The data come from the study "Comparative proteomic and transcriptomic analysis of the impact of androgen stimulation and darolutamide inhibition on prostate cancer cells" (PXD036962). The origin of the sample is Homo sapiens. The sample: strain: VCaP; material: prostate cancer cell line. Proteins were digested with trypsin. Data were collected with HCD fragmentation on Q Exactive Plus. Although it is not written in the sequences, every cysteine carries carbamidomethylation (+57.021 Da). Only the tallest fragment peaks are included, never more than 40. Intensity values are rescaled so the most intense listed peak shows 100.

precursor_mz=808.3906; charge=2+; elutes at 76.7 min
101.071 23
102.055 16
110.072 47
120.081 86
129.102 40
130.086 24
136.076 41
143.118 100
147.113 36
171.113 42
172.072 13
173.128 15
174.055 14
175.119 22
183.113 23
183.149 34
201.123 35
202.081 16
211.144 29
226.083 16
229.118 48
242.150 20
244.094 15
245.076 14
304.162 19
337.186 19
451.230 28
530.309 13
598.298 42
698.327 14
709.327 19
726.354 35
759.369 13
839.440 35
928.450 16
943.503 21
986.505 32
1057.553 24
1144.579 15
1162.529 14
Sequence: LDENSAFLQFNW[Trp->Kynurenin]K
Match confidence: fairly confident, 90%
Modifications: oxidation to kynurenine on W12 | Elemental formula: C74H106N18O23 | Calculated mass: 1614.7678 Da | Error: -0.7 ppm | Intensity explained: 57% | Protein's organism: Homo sapiens | Neutral mass: 1614.767 Da | Residues the ladder does not order: L1-D2, E3-N4
Peak assignments: 120.081 (imm. F), 229.118 (b2), 598.298 (y4), 129.102 (y1-H2O), 147.113 (y1), 201.123 (a2), 726.354 (y5), 839.440 (y6), 986.505 (y7), 451.230 (y3), 130.086 (y1-NH3), 1057.553 (y8), 101.071 (imm. Q), 242.150 (internal-LQ), 709.327 (y5-NH3), 337.186 (y2), 202.081 (internal-NS), 102.055 (imm. E), 226.083 (internal-EN-H2O), 1144.579 (y9), 244.094 (internal-EN), 245.076 (internal-DE)